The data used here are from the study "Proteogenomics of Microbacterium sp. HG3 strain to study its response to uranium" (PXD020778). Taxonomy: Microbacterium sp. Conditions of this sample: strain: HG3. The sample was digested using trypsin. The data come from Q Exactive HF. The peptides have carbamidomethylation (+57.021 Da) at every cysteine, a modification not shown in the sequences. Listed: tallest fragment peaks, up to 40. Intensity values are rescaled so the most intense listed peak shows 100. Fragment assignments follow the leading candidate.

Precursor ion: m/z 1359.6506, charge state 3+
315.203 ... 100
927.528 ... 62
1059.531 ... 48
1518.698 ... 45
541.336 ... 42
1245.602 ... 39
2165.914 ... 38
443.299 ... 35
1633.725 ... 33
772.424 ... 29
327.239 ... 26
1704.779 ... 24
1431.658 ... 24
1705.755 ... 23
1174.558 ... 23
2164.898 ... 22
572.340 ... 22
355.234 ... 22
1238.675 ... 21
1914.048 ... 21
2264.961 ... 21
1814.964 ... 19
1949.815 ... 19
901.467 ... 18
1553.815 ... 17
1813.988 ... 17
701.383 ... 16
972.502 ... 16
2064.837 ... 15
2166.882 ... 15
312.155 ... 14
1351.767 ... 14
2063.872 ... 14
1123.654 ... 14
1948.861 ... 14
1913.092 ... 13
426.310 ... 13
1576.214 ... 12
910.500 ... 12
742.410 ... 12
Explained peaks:
312.155	int(PVD)
315.203	y3+
327.239	b3+
426.310	b4+
443.299	y4+
541.336	b5+
572.340	y5+
701.383	y6+
742.410	b7+
772.424	y7+
901.467	y8+
910.500	b9-NH3+
927.528	b9+
972.502	y9+
1059.531	y10+
1123.654	b11+
1174.558	y11+
1238.675	b12+
1245.602	y12+
1351.767	b13+
1431.658	y14+
1518.698	y15+
1553.815	b15+
1633.725	y16+
1704.779	y17+
1813.988	b17+
1948.861	y19+
2063.872	y20+
2164.898	y21+
2165.914	y21+ isotope
Best hit: VKVVDSNGKPVDLSDFIVTDDEADSADADSAEAEEKPAK
How sure: near certain
Precursor mass error: +1.6 ppm
Neutral mass: 4075.930 Da